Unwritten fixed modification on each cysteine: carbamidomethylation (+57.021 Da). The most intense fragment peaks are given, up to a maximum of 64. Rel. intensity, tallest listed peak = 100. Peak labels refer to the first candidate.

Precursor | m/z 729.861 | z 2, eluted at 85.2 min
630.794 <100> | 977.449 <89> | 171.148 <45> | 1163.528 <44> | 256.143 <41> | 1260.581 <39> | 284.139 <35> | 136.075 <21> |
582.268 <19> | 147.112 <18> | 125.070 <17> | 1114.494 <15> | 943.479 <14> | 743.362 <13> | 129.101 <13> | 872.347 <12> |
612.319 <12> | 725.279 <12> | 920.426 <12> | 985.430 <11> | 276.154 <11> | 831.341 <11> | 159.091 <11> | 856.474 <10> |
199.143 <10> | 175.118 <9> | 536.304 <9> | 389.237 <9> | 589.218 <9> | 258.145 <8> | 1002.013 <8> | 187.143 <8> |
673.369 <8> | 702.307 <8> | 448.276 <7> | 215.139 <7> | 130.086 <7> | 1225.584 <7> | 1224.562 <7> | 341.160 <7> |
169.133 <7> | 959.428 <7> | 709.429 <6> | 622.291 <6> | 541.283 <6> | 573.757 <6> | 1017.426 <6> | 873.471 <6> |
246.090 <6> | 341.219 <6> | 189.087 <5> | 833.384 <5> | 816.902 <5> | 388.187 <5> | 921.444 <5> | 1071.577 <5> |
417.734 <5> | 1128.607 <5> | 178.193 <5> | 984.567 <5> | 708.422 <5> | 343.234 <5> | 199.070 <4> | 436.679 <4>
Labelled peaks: 147.112 y1 +K | 276.154 y2 +E | 389.237 y3 +L | 536.304 y4 +F | 673.369 y5 +H | 833.384 y6 +C | 920.426 y7 +S | 977.449 y8 +G | 1163.528 y9 +W | 582.268 y9²⁺ | 1260.581 y10 +P | 630.794 y10²⁺ | 199.143 b2 +VV | 129.101 y1-H2O | 130.086 y1-NH3 | 258.145 y2-H2O | 959.428 y8-H2O | 573.757 y9-NH3²⁺ | 171.148 a2 | 256.143 int PW-CO | 284.139 int PW | 341.160 int PWG | 725.279 int PWGSCH | 159.091 imm(W)
Peptide: VVPWGSCHFLEK
Estimated confidence: 0.99
Modifications: only the fixed ones | Monoisotopic mass: 1457.7126 Da | Intensity explained: 64% | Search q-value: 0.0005 | Peptide ends: one end was not made by the enzyme | Order not fixed by the main ion series: none

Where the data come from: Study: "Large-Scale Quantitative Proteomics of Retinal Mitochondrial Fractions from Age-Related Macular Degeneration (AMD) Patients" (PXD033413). The origin of the sample is Homo sapiens. Sample conditions: material: retinal pigment epithelium, organelle-enriched fraction; clinical group: early AMD (Minnesota Grading System stage 2). Digestion: trypsin. Data were collected on Orbitrap Fusion Lumos.